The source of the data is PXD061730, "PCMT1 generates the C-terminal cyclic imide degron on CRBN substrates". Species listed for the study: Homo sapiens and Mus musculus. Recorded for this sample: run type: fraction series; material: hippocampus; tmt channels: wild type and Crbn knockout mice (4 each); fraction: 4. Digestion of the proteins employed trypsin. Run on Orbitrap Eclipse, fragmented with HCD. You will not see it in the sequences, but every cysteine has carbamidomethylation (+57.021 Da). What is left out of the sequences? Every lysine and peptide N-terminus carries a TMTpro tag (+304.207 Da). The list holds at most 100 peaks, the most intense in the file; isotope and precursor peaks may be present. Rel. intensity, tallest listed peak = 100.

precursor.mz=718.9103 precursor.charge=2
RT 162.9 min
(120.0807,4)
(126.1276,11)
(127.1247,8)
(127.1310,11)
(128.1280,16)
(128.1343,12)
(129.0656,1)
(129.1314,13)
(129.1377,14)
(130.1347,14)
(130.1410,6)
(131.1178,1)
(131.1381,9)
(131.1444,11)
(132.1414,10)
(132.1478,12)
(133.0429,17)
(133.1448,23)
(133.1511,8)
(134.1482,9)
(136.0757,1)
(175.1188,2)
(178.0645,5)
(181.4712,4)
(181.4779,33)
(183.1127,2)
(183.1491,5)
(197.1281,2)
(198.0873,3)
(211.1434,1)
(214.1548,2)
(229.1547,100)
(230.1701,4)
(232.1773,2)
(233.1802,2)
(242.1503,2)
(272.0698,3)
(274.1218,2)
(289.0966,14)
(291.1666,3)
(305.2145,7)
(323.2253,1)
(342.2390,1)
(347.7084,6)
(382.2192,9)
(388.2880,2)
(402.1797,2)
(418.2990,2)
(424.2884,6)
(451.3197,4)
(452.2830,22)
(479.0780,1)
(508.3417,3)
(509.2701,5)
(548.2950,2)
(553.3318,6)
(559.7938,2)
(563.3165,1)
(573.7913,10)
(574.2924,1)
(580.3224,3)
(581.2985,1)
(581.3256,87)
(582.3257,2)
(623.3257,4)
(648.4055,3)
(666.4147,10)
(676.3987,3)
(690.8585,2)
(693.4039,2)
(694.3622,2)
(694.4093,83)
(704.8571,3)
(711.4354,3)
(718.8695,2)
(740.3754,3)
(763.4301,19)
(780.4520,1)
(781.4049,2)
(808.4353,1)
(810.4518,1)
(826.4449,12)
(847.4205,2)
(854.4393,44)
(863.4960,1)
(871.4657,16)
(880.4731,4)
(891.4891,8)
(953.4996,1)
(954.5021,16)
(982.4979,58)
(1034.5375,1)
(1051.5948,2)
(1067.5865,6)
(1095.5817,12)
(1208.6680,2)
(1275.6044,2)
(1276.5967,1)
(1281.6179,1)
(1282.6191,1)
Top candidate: FELCQLLPL
Estimated confidence: almost certain
Molecular formula: C61[13C]7H110N12[15N]2O17S
Calculated mass: 1435.8070 Da
Error: -0.6 ppm
Intensity explained: 77%
Backbone bonds with an ion: 7 of 8
Observed mass: 1435.806 Da
Peptide ends: one end was not made by the enzyme
Order not fixed by the main ion series: P8-L9
Annotated peaks: imm(F) = 120.0807, reporter = 126.1276, reporter = 127.1247, reporter = 127.1310, reporter = 128.1280, reporter = 128.1343, reporter = 129.1314, reporter = 129.1377, reporter = 130.1347, reporter = 130.1410, reporter = 131.1381, reporter = 131.1444, reporter = 132.1414, reporter = 132.1478, imm(C(cam)) = 133.0429, reporter = 133.1448, reporter = 133.1511, reporter = 134.1482, y2-18 = 211.1434, internal QL-28 = 214.1548, y2 = 229.1547, internal QL = 242.1503, internal LC = 274.1218, internal CQ = 289.0966, whole tag = 305.2145, y3 = 342.2390, internal LCQ = 402.1797, a1 = 424.2884, b1 = 452.2830, a2 = 553.3318, b2-18 = 563.3165, b2 = 581.3256, b2 iso1 = 582.3257, a3 = 666.4147, b3-18 = 676.3987, b3 = 694.4093, a4 = 826.4449, b4 = 854.4393, a5 = 954.5021, b5 = 982.4979, a6 = 1067.5865, b6 = 1095.5817, b7 = 1208.6680